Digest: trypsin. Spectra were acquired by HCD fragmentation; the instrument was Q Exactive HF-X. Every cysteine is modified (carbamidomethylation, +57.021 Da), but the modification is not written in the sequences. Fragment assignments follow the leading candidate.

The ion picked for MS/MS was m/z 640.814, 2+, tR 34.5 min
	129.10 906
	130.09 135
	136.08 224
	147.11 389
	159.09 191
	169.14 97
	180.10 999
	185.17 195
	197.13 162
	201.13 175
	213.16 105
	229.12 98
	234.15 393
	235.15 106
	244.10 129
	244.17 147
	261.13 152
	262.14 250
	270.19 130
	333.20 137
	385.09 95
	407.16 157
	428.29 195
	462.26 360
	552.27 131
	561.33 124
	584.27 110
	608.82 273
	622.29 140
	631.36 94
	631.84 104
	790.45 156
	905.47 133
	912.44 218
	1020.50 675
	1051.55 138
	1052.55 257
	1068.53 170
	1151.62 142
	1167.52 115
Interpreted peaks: y1 +K (147.11); y2 +D (262.14); y4 +SI (462.26); y5 +V (561.33); y7 +TQ (790.45); y8 +D (905.47); y9 +D (1020.50); y10++ +M[+15.9949] (584.27); b2 +LM[+15.9949] (261.13); y1-H2O (129.10); y1-NH3 (130.09); y10-CH4SO++ (552.27); b2-CH4SO (197.13); prec-CH4SO++ (608.82)
Call: LM[+15.9949]DDTQVSIDK (high)
Mods: oxidation on M2
Elemental formula: C52H89N13O22S
Monoisotopic mass: 1279.5966 Da
Explained intensity: 44%
Cleavages seen: 8 of 10
Protein: Septation ring formation regulator EzrA (ezrA, A0AAW9JUH8)
Order taken from the database: T5-Q6, S8-I9